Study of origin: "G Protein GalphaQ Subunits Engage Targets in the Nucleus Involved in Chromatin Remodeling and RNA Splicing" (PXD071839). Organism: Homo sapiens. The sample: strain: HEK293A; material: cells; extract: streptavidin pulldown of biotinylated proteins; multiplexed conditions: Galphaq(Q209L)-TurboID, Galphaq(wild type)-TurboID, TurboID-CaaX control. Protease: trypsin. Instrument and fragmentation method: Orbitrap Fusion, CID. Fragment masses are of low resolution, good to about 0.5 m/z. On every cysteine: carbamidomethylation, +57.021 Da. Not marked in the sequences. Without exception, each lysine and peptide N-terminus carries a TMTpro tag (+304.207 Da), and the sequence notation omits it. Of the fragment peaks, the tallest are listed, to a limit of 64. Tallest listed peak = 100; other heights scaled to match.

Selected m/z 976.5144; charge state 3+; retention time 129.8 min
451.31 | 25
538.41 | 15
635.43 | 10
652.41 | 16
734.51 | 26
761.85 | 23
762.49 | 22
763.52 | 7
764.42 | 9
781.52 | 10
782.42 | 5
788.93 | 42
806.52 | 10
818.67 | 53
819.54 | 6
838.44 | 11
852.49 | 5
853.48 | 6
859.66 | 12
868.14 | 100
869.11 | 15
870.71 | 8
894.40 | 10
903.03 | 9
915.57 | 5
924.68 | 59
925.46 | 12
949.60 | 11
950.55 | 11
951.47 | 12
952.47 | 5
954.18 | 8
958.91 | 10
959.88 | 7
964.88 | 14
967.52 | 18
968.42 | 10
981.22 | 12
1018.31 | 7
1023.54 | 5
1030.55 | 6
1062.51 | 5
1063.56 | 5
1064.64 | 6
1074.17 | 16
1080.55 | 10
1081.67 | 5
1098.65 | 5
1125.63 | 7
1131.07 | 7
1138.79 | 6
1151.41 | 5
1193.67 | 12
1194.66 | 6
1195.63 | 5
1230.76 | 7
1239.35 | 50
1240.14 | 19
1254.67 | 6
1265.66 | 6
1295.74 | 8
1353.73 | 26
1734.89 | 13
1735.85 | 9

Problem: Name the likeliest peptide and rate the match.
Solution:
#1 ELQMSEENQELVILDAENSK (99%)

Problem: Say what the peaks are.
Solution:
451.31,y1
538.41,y2
652.41,y3
781.52,y4
852.49,y5
967.52,y6
1080.55,y7
1193.67,y8
1018.31,y15^2
806.52,b4
1265.66,b8
761.85,b10^2
818.67,b11^2
1734.89,b12
868.14,b12^2
924.68,b13^2
981.22,b14^2
1074.17,b16^2
1138.79,b17^2
1239.35,b19^2
635.43,y3-NH3
764.42,y4-NH3
949.60,y6-H2O
950.55,y6-NH3
1062.51,y7-H2O
1063.56,y7-NH3
915.57,b13-H2O^2
782.42,y4 iso1
968.42,y6 iso1
1081.67,y7 iso1
1194.66,y8 iso1
1735.85,b12 iso1